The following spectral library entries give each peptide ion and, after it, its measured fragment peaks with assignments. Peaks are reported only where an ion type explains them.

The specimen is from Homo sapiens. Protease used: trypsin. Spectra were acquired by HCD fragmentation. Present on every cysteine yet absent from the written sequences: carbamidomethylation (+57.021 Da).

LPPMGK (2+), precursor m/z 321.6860
129.103/0.07 <y1-H2O+>
130.087/0.02 <y1-NH3+>
147.114/0.03 <y1+>
183.150/0.30 <a2+>
186.124/0.05 <y2-H2O+>
187.109/0.01 <y2-NH3+>
195.114/0.01 <internal-PP>
201.107/0.09 <internal-PM-CO>
204.135/0.29 <y2+>
211.145/0.14 <b2+>
216.618/0.04 <y4++>
229.101/0.07 <internal-PM>
265.145/0.74 <y5++>
286.123/0.07 <internal-PMG>
326.155/0.01 <internal-PPM>
335.176/0.16 <y3+>
383.176/0.03 <internal-PPMG>
414.218/0.07 <y4-H2O+>
432.229/1.00 <y4+>
529.283/0.49 <y5+>
Conf.: 99%

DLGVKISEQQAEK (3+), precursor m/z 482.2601
129.102/0.58 <y1-H2O+>
130.086/0.04 <y1-NH3+>
147.113/0.06 <y1+>
157.097/0.02 <internal-GV>
201.124/1.00 <a2+>
229.118/0.12 <b2+>
258.145/0.04 <a3+>
276.156/0.02 <y2+>
285.192/0.01 <internal-GVK>
286.139/0.03 <b3+>
347.194/0.07 <y3+>
398.277/0.12 <internal-LGVK>
457.243/0.01 <y4-H2O+>
458.224/0.01 <y4-NH3+>
475.252/0.03 <y4+>
530.785/0.09 <y9++>
586.281/0.07 <y5-NH3+>
600.320/0.01 <y11-NH3++>
603.310/0.04 <y5+>
608.837/0.07 <y11++>
732.350/0.04 <y6+>
801.373/0.02 <y7-H2O+>
802.360/0.02 <y7-NH3+>
819.385/0.34 <y7+>
914.453/0.02 <y8-H2O+>
915.446/0.03 <y8-NH3+>
932.471/0.24 <y8+>
1060.569/0.03 <y9+>
Conf.: 99%